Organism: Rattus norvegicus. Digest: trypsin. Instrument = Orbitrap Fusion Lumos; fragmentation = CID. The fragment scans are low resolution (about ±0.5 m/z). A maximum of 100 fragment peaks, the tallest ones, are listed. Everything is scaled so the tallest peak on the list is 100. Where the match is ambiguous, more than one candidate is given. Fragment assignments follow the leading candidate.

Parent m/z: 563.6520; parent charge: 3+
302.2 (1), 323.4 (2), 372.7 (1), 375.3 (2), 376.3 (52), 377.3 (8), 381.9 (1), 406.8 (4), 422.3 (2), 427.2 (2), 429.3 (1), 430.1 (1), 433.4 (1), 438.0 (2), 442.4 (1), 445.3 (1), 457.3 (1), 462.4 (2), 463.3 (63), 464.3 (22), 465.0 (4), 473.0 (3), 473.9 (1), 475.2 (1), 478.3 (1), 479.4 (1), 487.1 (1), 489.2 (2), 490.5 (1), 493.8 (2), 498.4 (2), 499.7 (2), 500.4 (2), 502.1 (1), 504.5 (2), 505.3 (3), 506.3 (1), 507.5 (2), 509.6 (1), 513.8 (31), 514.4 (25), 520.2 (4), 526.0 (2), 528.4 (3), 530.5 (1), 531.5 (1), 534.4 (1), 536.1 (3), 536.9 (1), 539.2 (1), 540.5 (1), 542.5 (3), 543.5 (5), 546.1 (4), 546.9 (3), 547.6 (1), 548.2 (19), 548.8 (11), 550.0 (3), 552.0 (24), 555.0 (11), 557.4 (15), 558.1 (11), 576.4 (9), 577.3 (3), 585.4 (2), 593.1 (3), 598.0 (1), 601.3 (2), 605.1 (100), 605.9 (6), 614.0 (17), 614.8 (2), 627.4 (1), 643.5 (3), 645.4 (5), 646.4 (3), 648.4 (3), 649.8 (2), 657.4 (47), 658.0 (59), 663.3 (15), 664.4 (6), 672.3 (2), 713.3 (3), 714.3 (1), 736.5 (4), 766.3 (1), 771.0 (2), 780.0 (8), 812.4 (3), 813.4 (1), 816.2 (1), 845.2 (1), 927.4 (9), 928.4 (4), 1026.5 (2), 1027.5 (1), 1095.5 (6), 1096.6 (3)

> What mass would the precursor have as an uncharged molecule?
First m/z − 1.00728, then × 3: 1687.934 Da.

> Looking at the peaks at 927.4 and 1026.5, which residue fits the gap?
Spacing 99.1 -> valine (V), residue mass 99.1.

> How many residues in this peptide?
The peptide has 12 residues.

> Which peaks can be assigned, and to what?
y(1) 376.3
y(2) 463.3
y(3) 576.4
y(4) 663.3
b(5) 713.3
b(6) 812.4
b(6)²⁺ 406.8
b(7) 927.4
b(8) 1026.5
b(8)²⁺ 513.8
b(9)²⁺ 557.4
b(10)²⁺ 614.0
b(11)²⁺ 657.4
y(4)-H2O 645.4
b(9)-H2O 1095.5
b(9)-H2O²⁺ 548.2
b(10)-H2O²⁺ 605.1
y(1)+i 377.3
y(3)+i 577.3
y(4)+i 664.4
b(5)+i 714.3
b(6)+i 813.4
b(7)+i 928.4
b(8)+i 1027.5
b(9)-H2O+i 1096.6

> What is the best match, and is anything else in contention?
[TMT6plex]-AEGPEVDVSLSK[TMT6plex]
Match confidence: secure, 99%

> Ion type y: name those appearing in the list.
y1, y2, y3 and y4.

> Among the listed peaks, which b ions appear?
b5, b6, b7, b8, b9, b10 and b11.